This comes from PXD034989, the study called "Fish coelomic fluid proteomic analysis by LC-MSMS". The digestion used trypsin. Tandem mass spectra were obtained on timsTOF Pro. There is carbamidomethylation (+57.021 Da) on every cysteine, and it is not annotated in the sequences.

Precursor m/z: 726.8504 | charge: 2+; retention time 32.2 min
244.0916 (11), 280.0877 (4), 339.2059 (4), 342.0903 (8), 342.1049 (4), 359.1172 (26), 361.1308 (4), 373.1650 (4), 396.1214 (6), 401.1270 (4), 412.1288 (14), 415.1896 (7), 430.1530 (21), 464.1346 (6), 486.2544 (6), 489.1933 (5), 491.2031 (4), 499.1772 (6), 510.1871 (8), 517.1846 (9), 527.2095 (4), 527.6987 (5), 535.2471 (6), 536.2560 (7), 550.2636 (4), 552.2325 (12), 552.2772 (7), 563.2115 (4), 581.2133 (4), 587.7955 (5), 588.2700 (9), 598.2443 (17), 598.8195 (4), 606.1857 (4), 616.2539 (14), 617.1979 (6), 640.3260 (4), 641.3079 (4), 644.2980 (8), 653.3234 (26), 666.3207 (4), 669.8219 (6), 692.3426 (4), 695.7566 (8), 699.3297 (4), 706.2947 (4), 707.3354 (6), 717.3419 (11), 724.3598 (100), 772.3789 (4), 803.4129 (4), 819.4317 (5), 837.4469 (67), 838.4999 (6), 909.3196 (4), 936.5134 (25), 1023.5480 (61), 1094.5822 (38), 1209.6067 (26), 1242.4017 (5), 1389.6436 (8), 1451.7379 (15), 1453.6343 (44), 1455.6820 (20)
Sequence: DQDASVIATNQYK (confident, 99%)
Calculated monoisotopic mass: 1451.6892 Da; Precursor error: -2.1 ppm; Intensity explained: 62%; Measured neutral mass: 1451.686 Da; Residues the ladder does not order: D1-Q2, N10-K13
Identified fragments: 244.0916 = b2, 342.0903 = b3-NH3, 359.1172 = b3, 415.1896 = ATNQ internal, 430.1530 = b4, 489.1933 = a5, 499.1772 = b5-H2O, 517.1846 = b5, 535.2471 = y4-NH3, 552.2772 = y4, 598.2443 = b6-H2O, 616.2539 = b6, 653.3234 = y5, 707.3354 = y6-NH3, 724.3598 = y6, 819.4317 = y7-H2O, 837.4469 = y7, 936.5134 = y8, 1023.5480 = y9, 1094.5822 = y10, 1209.6067 = y11